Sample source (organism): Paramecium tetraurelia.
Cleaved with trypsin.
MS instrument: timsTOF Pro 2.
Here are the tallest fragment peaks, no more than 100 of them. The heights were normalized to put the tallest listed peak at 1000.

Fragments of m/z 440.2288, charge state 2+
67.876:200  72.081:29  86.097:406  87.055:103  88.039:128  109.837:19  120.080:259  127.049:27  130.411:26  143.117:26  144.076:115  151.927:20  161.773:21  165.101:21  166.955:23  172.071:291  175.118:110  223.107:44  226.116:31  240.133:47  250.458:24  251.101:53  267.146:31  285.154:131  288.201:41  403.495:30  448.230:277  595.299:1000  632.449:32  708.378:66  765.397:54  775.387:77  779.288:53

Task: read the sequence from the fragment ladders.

The precursor, m/z 440.2288 with charge state 2+, has neutral mass 878.443 Da.

y ladder as read from the C-terminus, with water plus a proton (19.018) as the base:
y1 175.118: +156.100 = R
y2 288.201: +113.083 = L/I
y3 448.230: +160.029 = C(+57.02)
y4 595.299: +147.069 = F
y5 708.378: +113.079 = L/I
y6 765.397: +57.019 = G
From the end of the y ladder to the whole peptide (MH+): 114.05 = N

b series, read from the N-terminus, beginning at a proton (1.007):
b2 172.071: +171.064 = a gap consistent with G + N
b3 285.154: +113.083 = L/I

The peptide matched here is NGLFC(+57.02)LR; its mass is calculated as 878.443 Da. These steps cannot tell L from I.

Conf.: secure, 99%
Peak labels:
* 595.299 = y4
* 86.097 = immonium L/I
* 172.071 = b2
* 448.230 = y3
* 120.080 = immonium F
* 285.154 = b3
* 144.076 = a2
* 175.118 = y1
* 87.055 = a1
* 708.378 = y5
* 765.397 = y6
* 288.201 = y2
* 267.146 = b3-H2O